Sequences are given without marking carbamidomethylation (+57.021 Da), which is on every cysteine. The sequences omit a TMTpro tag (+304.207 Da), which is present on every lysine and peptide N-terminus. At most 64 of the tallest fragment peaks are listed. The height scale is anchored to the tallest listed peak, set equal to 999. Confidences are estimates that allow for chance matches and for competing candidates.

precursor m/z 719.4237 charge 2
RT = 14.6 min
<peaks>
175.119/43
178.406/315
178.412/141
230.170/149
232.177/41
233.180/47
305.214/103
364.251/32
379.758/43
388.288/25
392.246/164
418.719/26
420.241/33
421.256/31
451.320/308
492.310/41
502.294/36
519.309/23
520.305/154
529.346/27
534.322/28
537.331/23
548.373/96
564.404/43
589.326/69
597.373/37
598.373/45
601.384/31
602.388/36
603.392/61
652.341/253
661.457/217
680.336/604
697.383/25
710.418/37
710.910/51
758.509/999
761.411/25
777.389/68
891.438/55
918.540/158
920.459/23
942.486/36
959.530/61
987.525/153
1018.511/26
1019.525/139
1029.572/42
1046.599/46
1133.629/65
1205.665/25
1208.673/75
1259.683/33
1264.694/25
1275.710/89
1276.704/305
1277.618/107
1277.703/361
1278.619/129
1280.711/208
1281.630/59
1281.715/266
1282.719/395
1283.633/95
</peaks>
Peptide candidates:
#1 SQCPPIK, probability 0.99
Modified residues: only the fixed ones
Bond coverage: 6 of 6
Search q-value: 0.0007
From protein: Ubiquitin-like modifier-activating enzyme 6 (UBA6, A0AVT1)
Species: Homo sapiens
Measured neutral mass: 1436.833 Da
Stretches of unproven order: none
Explained peaks:
451.32 → y1
564.40 → y2
661.46 → y3
758.51 → y4
379.76 → y4++
918.54 → y5
1046.60 → y6
392.25 → b1
520.31 → b2
680.34 → b3
777.39 → b4
987.53 → b6
1029.57 → y6-NH3
502.29 → b2-H2O
364.25 → a1
492.31 → a2
652.34 → a3
959.53 → a6
710.42 → precursor-H2O++
710.91 → precursor-NH3++
305.21 → intact tag
Probably co-isolated: DVNQQEFVR (2+, m/z 719.88): y1 175.12, y3 421.26, b2 519.31, b4 761.41, y7 920.46, b6 1018.51, y8 1019.53

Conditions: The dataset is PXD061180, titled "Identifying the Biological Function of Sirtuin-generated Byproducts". The origin of the sample is Homo sapiens. Sample conditions: strain: HCT116; material: cell lysate; extract: soluble fraction after 48-58 °C heat gradient; multiplexed treatments: water control, O-acetyl-ADP-ribose, ADP-ribose, nicotinamide, NAD, AMP (1 mM each). Proteolysis was carried out with trypsin. The mass spectrometer used was Orbitrap Fusion Lumos, with HCD as the fragmentation method.